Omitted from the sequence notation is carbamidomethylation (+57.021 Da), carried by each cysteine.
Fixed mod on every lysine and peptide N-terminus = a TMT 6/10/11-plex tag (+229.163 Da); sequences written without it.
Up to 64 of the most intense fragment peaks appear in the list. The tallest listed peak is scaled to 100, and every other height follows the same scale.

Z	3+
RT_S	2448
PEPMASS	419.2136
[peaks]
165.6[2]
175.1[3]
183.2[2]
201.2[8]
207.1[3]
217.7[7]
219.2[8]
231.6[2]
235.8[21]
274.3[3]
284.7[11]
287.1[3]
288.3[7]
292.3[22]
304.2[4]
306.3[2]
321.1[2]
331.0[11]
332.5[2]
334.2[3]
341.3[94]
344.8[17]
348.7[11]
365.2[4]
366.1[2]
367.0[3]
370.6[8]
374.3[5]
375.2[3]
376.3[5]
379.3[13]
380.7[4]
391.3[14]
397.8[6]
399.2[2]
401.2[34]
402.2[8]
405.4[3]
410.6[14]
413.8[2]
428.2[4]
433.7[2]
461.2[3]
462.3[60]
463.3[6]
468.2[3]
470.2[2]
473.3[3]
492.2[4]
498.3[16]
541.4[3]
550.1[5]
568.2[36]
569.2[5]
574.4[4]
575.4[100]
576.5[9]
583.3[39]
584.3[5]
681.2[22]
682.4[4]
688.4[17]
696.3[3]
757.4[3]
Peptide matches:
1. TMIIS(ph)PER, 0.99
Theoretical neutral mass: 1254.6246 Da
Matched intensity: 75%
Bonds covered: 6 of 7
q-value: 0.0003
Organism: Homo sapiens
Order not fixed by the main ion series: T1-M2
What each peak is: {"175.1": "y1", "235.8": "y4-98(2+)", "284.7": "y4(2+)", "287.1": "y2-17", "292.3": "y5-98(2+)", "304.2": "y2", "341.3": "y5(2+)", "344.8": "b4(2+)", "348.7": "y6-98(2+)", "379.3": "b5-98(2+)", "397.8": "y6(2+)", "401.2": "y3", "402.2": "y3 M+1", "462.3": "b2", "470.2": "y4-98", "492.2": "b7-98(2+)", "568.2": "y4", "569.2": "y4 M+1", "575.4": "b3", "576.5": "b3 M+1", "583.3": "y5-98", "584.3": "y5-98 M+1", "681.2": "y5", "682.4": "y5 M+1", "688.4": "b4", "757.4": "b5-98"}

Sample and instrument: Sample species: Homo sapiens. Conditions of this sample: strain: HEK293T; material: cells; extract: phosphopeptide enrichment (Fe-NTA); fraction: 4. Digest: trypsin. Fragmentation: CID; instrument: Orbitrap Fusion Lumos. Low-resolution MS/MS; allow 0.5 m/z on fragment masses.